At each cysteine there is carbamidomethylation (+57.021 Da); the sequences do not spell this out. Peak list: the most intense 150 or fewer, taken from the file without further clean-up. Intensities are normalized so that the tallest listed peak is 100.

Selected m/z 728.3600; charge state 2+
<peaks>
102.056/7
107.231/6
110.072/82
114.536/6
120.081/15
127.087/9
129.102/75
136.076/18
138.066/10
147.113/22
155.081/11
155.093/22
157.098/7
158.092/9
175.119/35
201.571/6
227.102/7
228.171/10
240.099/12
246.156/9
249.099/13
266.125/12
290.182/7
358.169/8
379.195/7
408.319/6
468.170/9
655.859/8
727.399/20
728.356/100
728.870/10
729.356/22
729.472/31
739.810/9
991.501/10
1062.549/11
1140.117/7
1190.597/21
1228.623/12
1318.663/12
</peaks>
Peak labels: 102.056 is E immonium | 110.072 is H immonium | 158.092 is y1-NH3 | 175.119 is y1 | 249.099 is b2-NH3 | 266.125 is b2 | 991.501 is y9 | 1062.549 is y10 | 1190.597 is y11 | 1318.663 is y12
First choice: HQQASESLAESLR
Probability correct: 0.90
Theoretical neutral mass: 1454.7114 Da
Precursor mass error: -4.1 ppm
Intensity explained: 30%
Cleavages seen: 5 of 12
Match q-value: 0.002
Protein match: PF05650 domain protein (L490_0892, A0ABR4RH13)
Residues: 508-520
Taxon: Bordetella bronchiseptica
Measured neutral mass: 1454.705 Da
Order not shown by the fragments: S5-L12

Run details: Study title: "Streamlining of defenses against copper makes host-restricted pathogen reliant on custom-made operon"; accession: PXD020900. Source species: Bordetella bronchiseptica. Proteins were digested with trypsin. The mass spectrometer was Q Exactive.